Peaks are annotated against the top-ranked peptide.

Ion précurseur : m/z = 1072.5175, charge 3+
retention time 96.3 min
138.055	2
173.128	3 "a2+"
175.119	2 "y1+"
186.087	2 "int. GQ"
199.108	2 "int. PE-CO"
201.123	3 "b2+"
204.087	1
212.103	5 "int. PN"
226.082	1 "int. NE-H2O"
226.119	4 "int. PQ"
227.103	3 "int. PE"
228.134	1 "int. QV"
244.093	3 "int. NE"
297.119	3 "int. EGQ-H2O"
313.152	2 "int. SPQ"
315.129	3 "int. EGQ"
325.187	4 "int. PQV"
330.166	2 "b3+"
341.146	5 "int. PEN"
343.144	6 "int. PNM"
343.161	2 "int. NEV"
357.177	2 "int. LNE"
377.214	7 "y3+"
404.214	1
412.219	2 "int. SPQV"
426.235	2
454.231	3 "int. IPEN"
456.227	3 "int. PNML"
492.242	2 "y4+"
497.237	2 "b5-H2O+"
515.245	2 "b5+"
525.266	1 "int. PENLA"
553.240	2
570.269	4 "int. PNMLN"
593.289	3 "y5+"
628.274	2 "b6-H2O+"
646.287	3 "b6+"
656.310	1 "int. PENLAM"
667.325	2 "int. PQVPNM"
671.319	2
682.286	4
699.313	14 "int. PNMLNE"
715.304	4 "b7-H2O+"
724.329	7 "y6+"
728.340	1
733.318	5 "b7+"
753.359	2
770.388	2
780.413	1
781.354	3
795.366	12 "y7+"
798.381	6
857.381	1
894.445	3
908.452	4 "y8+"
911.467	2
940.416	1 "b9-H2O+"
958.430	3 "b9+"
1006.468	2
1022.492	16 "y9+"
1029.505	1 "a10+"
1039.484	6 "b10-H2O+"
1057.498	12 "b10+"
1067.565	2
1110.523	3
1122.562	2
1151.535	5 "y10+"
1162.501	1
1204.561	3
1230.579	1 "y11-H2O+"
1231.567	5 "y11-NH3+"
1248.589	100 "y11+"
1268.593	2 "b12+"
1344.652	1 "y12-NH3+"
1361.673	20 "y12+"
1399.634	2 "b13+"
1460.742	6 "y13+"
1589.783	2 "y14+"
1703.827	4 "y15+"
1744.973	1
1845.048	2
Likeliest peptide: SLEGQMSPQVPNMLNEVIPENLAMTDTTR [high, 99%]
PTMs: none
Formula: C134H223N37O48S3
Mass error: -0.1 ppm
Bonds covered: 23 of 28
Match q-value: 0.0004
Protein's organism: Rattus norvegicus
Observed mass: 3214.531 Da
Stretches of unproven order: S1-L2, G4-Q5, P8-Q9, P11-N12

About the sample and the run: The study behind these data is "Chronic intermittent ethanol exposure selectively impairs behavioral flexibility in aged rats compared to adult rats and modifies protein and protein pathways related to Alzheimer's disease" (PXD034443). The biological material was derived from Rattus norvegicus. Experimental condition: material: hippocampus; time: young adult (8 weeks old at start); tmt mix: ethanol gavage and water gavage rats; fraction: 16. The protease used was trypsin. Acquisition instrument: Q Exactive HF.